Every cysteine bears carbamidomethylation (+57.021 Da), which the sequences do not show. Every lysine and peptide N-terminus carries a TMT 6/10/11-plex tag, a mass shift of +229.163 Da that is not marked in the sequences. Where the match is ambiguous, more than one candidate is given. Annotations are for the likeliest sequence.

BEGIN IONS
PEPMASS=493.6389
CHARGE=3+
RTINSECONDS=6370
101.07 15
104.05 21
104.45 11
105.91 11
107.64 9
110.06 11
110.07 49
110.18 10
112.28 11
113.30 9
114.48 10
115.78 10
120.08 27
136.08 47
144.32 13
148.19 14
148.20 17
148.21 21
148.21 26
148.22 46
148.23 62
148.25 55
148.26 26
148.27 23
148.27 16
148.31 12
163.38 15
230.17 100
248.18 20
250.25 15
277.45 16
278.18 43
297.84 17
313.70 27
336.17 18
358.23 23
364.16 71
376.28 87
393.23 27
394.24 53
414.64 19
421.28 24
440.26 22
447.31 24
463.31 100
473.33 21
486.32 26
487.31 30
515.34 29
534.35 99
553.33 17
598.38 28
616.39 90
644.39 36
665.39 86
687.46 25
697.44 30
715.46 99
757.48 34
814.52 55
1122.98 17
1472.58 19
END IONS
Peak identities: y1 +K = 376.28, y2 +S = 463.31, y3 +A = 534.35, y4 +M = 665.39, b3 +TAL = 515.34, b4 +T = 616.39, b5 +V = 715.46, b6 +V = 814.52, b4-H2O = 598.38, b5-H2O = 697.44, a5 = 687.46, imm. M = 104.05, cleaved tag = 230.17
Likeliest peptide: TALTVVMASK
Est. probability: 99%
Error: +0.3 ppm
Explained intensity: 42%
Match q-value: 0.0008
Measured neutral mass: 1477.895 Da
Residues the ladder does not order: T1-L3

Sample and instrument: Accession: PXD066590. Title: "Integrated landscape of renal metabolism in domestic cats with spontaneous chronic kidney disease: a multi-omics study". Organism(s): Felis catus. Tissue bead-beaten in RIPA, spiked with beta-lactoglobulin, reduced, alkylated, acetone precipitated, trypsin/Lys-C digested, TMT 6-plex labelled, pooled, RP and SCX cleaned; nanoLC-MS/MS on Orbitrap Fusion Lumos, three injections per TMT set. Sample details: material: kidney medulla. The sample was digested using trypsin. These spectra were measured on Orbitrap Fusion Lumos.